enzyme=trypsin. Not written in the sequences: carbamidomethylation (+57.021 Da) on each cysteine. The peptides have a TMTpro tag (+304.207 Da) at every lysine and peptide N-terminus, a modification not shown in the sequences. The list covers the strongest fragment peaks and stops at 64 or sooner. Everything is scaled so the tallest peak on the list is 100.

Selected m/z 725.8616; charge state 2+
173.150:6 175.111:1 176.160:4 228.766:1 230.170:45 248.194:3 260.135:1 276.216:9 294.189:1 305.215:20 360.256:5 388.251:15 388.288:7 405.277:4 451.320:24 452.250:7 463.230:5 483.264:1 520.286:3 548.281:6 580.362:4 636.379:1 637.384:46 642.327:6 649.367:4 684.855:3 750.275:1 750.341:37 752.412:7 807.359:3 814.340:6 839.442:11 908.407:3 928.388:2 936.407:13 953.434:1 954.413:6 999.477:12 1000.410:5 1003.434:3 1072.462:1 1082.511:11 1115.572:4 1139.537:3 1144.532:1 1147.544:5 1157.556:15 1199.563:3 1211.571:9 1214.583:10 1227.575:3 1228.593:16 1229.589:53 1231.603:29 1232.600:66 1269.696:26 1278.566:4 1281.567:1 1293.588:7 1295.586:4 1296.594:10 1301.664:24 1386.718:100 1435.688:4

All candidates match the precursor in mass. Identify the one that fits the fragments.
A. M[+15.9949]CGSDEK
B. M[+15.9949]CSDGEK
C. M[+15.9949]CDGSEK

Choose B, M[+15.9949]CSDGEK. Ion matches (b and y): 6 for A, 9 for B and 6 for C.

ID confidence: 99%
Annotated peaks:
* 305.215 = whole tag
* 451.320 = y1
* 452.250 = b1
* 548.281 = b2-CH4SO
* 580.362 = y2
* 637.384 = y3
* 750.341 = b4-CH4SO
* 752.412 = y4
* 807.359 = b5-CH4SO
* 814.340 = b4
* 839.442 = y5
* 936.407 = b6-CH4SO
* 999.477 = y6
* 1000.410 = b6